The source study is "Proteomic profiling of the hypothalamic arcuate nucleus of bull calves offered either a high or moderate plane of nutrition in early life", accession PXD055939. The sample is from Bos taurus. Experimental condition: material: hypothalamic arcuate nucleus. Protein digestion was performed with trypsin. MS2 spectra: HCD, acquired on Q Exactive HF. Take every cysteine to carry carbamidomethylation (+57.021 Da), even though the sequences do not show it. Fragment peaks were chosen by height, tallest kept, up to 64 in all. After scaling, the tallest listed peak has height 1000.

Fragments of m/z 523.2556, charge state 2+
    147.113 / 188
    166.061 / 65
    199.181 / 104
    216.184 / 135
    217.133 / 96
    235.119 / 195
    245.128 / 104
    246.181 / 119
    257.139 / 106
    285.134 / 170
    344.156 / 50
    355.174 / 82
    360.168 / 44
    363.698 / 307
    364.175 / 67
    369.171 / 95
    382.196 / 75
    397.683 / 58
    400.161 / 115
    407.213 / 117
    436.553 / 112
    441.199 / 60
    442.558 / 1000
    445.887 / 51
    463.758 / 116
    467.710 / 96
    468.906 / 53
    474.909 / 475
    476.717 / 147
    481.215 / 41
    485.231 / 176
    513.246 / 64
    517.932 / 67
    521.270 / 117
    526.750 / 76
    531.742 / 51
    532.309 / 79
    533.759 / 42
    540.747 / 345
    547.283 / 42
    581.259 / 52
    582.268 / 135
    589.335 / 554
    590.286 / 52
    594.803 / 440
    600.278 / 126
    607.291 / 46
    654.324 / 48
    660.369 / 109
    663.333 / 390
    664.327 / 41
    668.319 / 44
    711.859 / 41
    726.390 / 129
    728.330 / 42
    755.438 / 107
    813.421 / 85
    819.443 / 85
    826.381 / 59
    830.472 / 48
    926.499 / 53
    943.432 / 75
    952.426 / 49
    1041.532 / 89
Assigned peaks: 147.113 (y1 +K), 581.259 (y5), 728.330 (y6 +F), 664.327 (y6-CH4SO), 441.199 (y8-NH3 2+)
ID: FGLFSAEM(+15.99)K, 0.90
Calculated monoisotopic mass: 1044.4950 Da
Mass error: +1.6 ppm
Share of listed intensity explained: 5%
Bond coverage: 3 of 8
Precursor neutral mass: 1044.497 Da